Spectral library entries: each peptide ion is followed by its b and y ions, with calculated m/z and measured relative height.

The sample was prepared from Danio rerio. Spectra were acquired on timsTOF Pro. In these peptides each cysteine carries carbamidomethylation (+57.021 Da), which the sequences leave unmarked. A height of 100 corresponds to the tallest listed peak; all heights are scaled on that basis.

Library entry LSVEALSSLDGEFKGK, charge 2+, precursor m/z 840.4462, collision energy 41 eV
201.12 8 b2
300.19 13 b3
332.23 76 y3
429.23 91 b4
479.30 49 y4
500.27 15 b5
608.34 14 y5
613.36 4 b6
665.36 43 y6
700.39 35 b7
780.39 64 y7
787.42 18 b8
893.47 16 y8
980.50 43 y9
1015.53 19 b10
1067.54 100 y10
1072.55 5 b11
1180.62 15 y11
1201.59 10 b12
1251.66 13 y12
1380.70 37 y13

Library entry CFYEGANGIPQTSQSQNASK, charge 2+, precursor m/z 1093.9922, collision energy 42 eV
305.18 75 y3
308.11 100 b2
419.22 40 y4
471.17 44 b3
547.28 39 y5
600.21 72 b4
634.32 67 y6
657.23 35 b5
728.27 81 b6
762.37 18 y7
842.31 74 b7
849.41 77 y8
899.34 37 b8
950.45 35 y9
1012.42 56 b9
1078.51 18 y10
1175.57 53 y11
1288.65 35 y12

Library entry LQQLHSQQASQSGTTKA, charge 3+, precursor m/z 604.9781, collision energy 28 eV
517.77 78 b9^2
561.29 84 b10^2
564.30 28 y6
620.35 54 b5
665.82 100 y13^2
692.36 66 y7
722.36 30 y14^2
779.39 48 y8
786.39 52 y15^2
835.44 27 b7
850.42 35 y16^2
850.43 11 y9

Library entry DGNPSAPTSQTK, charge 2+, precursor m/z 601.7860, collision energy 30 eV
287.10 27 b3
376.22 40 y3
384.15 43 b4
463.25 33 y4
471.18 57 b5
542.22 25 b6
564.30 59 y5
661.35 100 y6
732.39 86 y7
819.42 50 y8
916.47 33 y9
955.41 7 b10

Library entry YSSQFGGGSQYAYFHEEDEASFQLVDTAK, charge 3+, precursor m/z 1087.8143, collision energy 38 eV
338.13 100 b3
533.29 20 y5
613.26 69 b5
670.28 45 b6
774.44 35 y7
859.90 89 y15^2
999.42 84 b10
1008.54 78 y9
1014.96 100 y17^2
1208.62 44 y11
1325.09 51 y24^2
1398.62 64 y25^2
1581.73 16 y14

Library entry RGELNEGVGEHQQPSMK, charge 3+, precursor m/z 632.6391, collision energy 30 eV
278.15 34 y2
378.69 36 b7^2
428.21 24 y7^2
428.22 35 b8^2
462.24 100 y4
521.24 43 y9^2
521.25 43 b10^2
570.30 30 b5
570.78 69 y10^2
589.78 49 b11^2
653.81 10 b12^2
663.81 62 y12^2
699.34 24 b6
717.84 54 b13^2
718.36 30 y6
756.36 24 b7
777.37 41 y14^2
809.88 10 b15^2
855.41 45 y7
855.43 11 b8
875.40 37 b16^2
912.45 40 b9
1041.50 40 b10
1140.55 21 y10

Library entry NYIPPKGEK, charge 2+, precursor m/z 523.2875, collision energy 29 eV
278.11 3 b2
333.18 4 y3
391.20 16 b3
461.27 16 y4
488.25 11 b4
558.32 25 y5
655.38 100 y6
768.46 23 y7

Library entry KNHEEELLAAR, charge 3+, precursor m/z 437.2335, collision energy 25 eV
243.15 3 b2
246.16 7 y2
272.18 12 y5^2
317.19 87 y3
319.65 15 b5^2
380.20 10 b3
384.17 43 b6^2
430.28 100 y4
440.71 14 b7^2
497.25 10 b8^2
509.25 20 b4
534.28 21 y9^2
543.36 29 y5
591.30 19 y10^2
638.29 7 b5
672.40 17 y6
767.33 49 b6
801.45 12 y7
880.42 11 b7
930.49 3 y8
993.50 10 b8

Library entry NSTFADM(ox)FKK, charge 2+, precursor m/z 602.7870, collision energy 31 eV
275.21 67 y2
303.13 75 b3
422.28 33 y3
450.20 79 b4
521.24 35 b5
569.31 100 y4
636.26 17 b6
684.34 62 y5
755.38 86 y6
783.30 14 b7
902.44 68 y7
1003.49 94 y8
1090.52 81 y9

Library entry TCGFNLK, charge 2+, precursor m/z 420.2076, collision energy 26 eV
260.20 97 y2
319.11 61 b3
374.24 61 y3
466.18 24 b4
521.31 24 y4
578.33 100 y5
580.22 15 b5
738.36 17 y6